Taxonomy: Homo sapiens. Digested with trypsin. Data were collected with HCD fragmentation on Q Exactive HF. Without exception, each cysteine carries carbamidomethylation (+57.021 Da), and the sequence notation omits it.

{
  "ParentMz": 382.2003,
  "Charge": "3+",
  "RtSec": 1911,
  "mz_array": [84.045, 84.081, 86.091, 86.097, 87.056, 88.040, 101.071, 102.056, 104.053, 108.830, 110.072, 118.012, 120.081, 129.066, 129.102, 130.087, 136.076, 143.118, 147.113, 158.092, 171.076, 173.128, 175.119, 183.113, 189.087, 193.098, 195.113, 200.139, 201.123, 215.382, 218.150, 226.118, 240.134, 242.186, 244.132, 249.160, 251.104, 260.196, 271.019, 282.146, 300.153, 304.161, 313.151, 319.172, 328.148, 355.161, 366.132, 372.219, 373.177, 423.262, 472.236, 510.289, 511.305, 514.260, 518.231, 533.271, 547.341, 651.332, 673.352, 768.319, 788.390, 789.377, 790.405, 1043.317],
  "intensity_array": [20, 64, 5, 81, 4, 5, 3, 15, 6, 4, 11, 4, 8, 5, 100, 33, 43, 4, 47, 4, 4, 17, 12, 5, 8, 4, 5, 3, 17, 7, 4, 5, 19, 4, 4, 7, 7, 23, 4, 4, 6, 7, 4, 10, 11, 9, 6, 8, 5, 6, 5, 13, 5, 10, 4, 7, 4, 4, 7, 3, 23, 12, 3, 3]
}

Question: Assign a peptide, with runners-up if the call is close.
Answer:
1. VEKDYSYLK (0.99)

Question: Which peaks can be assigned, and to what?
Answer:
y1	147.113
y2	260.196
y3	423.262
y4	510.289
y5	673.352
y6	788.390
b4	472.236
y1-H2O	129.102
y1-NH3	130.087
y2-H2O	242.186
y8-H2O++	514.260
a2	201.123
imm. E-H2O	84.045
imm. K-NH3	84.081
imm. L/I	86.097
imm. D	88.040
imm. E	102.056
imm. Y	136.076

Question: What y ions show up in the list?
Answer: y1, y2, y3, y4, y5 and y6.

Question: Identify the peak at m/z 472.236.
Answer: The ion at m/z 472.236 is b4, corresponding to the first 4 residues (VEKD), charge 1+.